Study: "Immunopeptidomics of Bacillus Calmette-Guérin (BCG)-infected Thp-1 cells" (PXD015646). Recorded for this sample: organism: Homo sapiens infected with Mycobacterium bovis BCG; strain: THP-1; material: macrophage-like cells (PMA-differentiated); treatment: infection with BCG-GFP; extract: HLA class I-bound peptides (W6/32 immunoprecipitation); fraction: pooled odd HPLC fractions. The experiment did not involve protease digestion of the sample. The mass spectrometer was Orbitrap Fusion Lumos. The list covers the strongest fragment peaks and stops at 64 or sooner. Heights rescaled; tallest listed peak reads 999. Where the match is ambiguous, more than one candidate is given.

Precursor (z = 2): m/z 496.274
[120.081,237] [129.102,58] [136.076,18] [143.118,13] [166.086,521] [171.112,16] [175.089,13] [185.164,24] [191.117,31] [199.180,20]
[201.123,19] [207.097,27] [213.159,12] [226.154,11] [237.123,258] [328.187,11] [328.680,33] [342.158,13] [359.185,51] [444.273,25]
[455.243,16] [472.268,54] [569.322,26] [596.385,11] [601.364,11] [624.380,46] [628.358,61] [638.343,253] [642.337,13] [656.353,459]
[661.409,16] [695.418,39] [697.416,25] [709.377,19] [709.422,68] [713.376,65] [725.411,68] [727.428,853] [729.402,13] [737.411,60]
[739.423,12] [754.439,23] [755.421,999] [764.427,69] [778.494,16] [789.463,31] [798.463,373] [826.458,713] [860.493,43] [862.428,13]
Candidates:
1) MARLPSVAF [99%]
Modifications: none
Molecular formula: C45H74N12O11S
Theoretical neutral mass: 990.5321 Da
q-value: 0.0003
Protein: Neurogenic locus notch homolog protein 2 (NOTCH2, Q04721)
Residues: 2345-2353
Precursor neutral mass: 990.533 Da
Labelled peaks:
| m/z | ion |
|---|---|
| 120.081 | immonium F |
| 143.118 | VA-CO internal |
| 166.086 | y1 |
| 171.112 | VA internal |
| 175.089 | a2 |
| 237.123 | y2 |
| 328.680 | b6²⁺ |
| 342.158 | b3-NH3 |
| 359.185 | b3 |
| 444.273 | a4 |
| 455.243 | b4-NH3 |
| 472.268 | b4 |
| 569.322 | b5 |
| 628.358 | a6 |
| 638.343 | b6-H2O |
| 656.353 | b6 |
| 727.428 | a7 |
| 737.411 | b7-H2O |
| 755.421 | b7 |
| 789.463 | y7 |
| 798.463 | a8 |
| 826.458 | b8 |
| 860.493 | y8 |